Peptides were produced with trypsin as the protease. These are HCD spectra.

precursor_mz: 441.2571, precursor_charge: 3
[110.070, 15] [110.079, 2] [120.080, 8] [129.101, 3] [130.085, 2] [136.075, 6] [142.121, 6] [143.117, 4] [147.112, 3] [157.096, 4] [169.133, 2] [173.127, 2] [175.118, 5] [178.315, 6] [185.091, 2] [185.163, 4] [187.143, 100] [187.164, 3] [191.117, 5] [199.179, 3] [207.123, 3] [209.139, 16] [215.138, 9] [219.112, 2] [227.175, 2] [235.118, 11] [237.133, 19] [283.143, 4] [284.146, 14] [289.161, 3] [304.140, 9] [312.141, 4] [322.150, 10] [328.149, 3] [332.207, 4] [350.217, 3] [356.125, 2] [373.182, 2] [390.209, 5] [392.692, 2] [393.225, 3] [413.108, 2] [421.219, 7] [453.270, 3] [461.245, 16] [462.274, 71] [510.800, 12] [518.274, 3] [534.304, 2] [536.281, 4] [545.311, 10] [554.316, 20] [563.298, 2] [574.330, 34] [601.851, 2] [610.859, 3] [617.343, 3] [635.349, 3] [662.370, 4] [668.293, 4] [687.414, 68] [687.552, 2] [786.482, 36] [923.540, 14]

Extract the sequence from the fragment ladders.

The precursor m/z of 441.2571 at charge 3+ translates to a neutral mass of 1320.749 Da.

We read the y series from the C-terminus, starting from water plus a proton (19.018):
y1 175.118: +156.100 = R
y2 289.161: +114.043 = N
y3 390.209: +101.048 = T
y4 461.245: +71.036 = A
y5 574.330: +113.085 = L/I
y6 687.414: +113.084 = L/I
y7 786.482: +99.068 = V
y8 923.540: +137.058 = H
Delta mass, final y ion to intact peptide (MH+): 398.22 = unidentified residues

Here is the b series, read from the N-terminus and starting from a proton (1.007):
b2 215.138: +214.131 = a gap that may be L/I + T (this step gives no order)
b ion 536.281: +321.143 = unidentified residues
b ion 635.349: +99.068 = V

From b 215.138, y 923.540 and the neutral mass: 184.09 = a gap that may be P + S (this step gives no order)

What the steps support is [gap 214.131][gap 184.09]HVLLATNR; they leave the rest open. I and L are not distinguished.

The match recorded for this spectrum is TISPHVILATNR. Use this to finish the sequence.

- TI: calculated 214.132, observed 214.131
- SP: calculated 184.085, observed 184.09
Peptide mass: 1320.751 Da (calculated).

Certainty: secure, 99%
Annotated peaks:
110.070: imm H
157.096: internal SP-CO
175.118: y1
185.091: internal SP
187.143: a2
199.179: internal IL-CO
207.123: internal PH-CO
209.139: internal HV-CO
215.138: b2
227.175: internal IL
235.118: internal PH
237.133: internal HV
289.161: y2
304.140: internal SPH-H2O
322.150: internal SPH
350.217: internal HVI
373.182: y3-NH3
390.209: y3
421.219: internal SPHV
453.270: y8-H2O++
461.245: y4
462.274: y8++
510.800: y9++
518.274: b5-H2O
536.281: b5
545.311: y10-H2O++
554.316: y10++
574.330: y5
601.851: y11-H2O++
610.859: y11++
617.343: b6-H2O
635.349: b6
687.414: y6
786.482: y7
923.540: y8